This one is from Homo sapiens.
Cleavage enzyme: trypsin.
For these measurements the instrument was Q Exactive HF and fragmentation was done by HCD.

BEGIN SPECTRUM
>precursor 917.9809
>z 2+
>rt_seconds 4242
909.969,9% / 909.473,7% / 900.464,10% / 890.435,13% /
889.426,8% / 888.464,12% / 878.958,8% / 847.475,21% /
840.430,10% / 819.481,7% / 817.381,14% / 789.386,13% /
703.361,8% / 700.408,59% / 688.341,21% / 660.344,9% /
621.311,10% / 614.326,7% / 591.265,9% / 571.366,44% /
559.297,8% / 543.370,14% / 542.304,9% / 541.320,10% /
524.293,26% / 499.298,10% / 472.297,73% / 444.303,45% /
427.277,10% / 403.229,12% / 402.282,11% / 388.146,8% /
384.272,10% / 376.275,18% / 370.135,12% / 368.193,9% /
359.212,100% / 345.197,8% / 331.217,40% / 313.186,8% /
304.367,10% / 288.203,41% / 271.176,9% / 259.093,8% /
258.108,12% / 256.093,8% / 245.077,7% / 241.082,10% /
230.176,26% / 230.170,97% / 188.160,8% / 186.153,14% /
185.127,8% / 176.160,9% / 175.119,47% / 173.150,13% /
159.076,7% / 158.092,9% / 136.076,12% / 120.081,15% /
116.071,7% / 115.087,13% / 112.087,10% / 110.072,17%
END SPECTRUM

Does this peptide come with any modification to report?
Yes, record a TMT 6/10/11-plex tag on the N-terminus.

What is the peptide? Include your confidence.
[TMT6plex]-ELVEFAQDDDRLR, firm

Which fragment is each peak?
{"R-NH3 immonium": 112.087, "F immonium": 120.081, "y1-NH3": 158.092, "y1": 175.119, "tag ion": 230.170, "y2-NH3": 271.176, "y2": 288.203, "a1": 331.217, "b1": 359.212, "y3-NH3": 427.277, "y3": 444.303, "b2": 472.297, "y4-H2O": 541.320, "y4-NH3": 542.304, "a3": 543.370, "b3": 571.366, "b4": 700.408, "y6": 789.386, "a5": 819.481, "b5": 847.475, "prec-NH3(2+)": 909.473, "prec-NH3(2+) M+1": 909.969}

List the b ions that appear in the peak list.
b1, b2, b3, b4 and b5.

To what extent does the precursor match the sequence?
The deviation from the calculated m/z of 917.9785 is +2.7 ppm.

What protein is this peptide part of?
Clathrin interactor 1 (CLINT1, Q14677), residues 134 to 146.